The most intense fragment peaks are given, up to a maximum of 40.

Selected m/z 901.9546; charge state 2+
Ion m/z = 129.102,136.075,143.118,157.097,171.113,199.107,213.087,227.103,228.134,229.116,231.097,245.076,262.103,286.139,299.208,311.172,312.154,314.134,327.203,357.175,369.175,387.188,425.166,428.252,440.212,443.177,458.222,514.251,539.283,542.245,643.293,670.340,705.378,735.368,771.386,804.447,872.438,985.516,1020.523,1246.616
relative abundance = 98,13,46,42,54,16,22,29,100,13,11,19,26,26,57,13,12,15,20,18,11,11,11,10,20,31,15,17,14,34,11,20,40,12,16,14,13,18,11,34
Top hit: AVGVETPESEVKTTLNE (0.99)
PTMs: none | Elemental formula: C76H127N19O31 | Calculated monoisotopic mass: 1801.8945 Da | Error: +0.1 ppm | Matched intensity: 81% | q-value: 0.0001 | Precursor neutral mass: 1801.895 Da | Order not fixed by the main ion series: A1-V2, E5-T6, P7-E8, S9-E10, K12-L15, N16-E17
Fragment assignments:
  228.134 b3
  129.102 VG-28 internal
  299.208 a4
  171.113 b2
  143.118 a2
  157.097 VG internal
  705.378 y6
  1246.616 y11
  542.245 PESEV internal
  443.177 PESE internal
  227.103 PE internal
  286.139 GVE internal
  262.103 y2
  213.087 ET-18 internal
  327.203 b4
  670.340 PESEVK internal
  245.076 y2-17
  357.175 y3-18
  199.107 TP internal
  314.134 PES internal
  458.222 y4-18
  804.447 y7
  539.283 b6-18
  1020.523 y9
  231.097 ET internal
  387.188 GVET internal

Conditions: Experimental condition: organism: Alternaria alternata; material: resting conidia. Digestion enzyme: trypsin. Data were collected on Q Exactive.